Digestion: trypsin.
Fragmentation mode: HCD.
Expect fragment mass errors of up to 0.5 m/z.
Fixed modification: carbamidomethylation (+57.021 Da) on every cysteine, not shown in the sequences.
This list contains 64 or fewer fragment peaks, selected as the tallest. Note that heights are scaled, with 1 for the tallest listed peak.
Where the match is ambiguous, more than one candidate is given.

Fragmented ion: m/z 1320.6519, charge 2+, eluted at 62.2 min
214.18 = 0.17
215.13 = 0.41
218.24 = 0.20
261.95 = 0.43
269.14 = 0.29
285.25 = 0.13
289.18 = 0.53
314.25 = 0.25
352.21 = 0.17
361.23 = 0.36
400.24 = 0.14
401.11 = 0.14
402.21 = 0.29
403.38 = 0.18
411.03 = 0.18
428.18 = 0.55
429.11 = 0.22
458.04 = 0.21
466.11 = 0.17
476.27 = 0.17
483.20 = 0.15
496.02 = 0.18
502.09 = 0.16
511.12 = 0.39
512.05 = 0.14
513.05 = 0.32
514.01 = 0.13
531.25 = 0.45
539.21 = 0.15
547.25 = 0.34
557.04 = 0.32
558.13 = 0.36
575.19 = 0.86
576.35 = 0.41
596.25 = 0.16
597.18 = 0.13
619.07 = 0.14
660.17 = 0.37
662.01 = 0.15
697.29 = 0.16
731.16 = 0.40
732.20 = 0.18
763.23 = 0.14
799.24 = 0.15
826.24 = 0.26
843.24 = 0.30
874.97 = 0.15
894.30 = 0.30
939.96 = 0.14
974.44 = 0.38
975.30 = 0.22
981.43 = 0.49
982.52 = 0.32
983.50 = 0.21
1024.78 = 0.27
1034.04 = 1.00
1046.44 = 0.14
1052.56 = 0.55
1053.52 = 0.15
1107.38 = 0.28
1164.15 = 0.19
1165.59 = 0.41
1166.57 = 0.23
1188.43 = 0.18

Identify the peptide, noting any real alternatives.
TLVNM(ox)PGNMLTATDLASYAEELAAK
P(correct): 99%
Other possibilities: none in contention

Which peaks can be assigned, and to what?
b2 (215.13), y2 (218.24), y3 (289.18), b3 (314.25), a4 (400.24), y4 (402.21), b4-NH3 (411.03), b4 (428.18), b4 isotope (429.11), y5 (531.25), a5 (547.25), b5-NH3 (558.13), b5 (575.19), b5 isotope (576.35), y6 (660.17), y7 (731.16), y7 isotope (732.20), b8-NH3 (826.24), b8 (843.24), y8 (894.30), b9 (974.44), b9 isotope (975.30), y9 (981.43), y9 isotope (982.52), y10 (1052.56), y10 isotope (1053.52), y22 2+ (1164.15), y11 (1165.59), y11 isotope (1166.57), b11 (1188.43)

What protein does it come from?
Probable cytosol aminopeptidase (pepA, O32106), residues 183 to 207.

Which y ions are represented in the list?
y2, y3, y4, y5, y6, y7, y8, y9, y10, y11 and y22.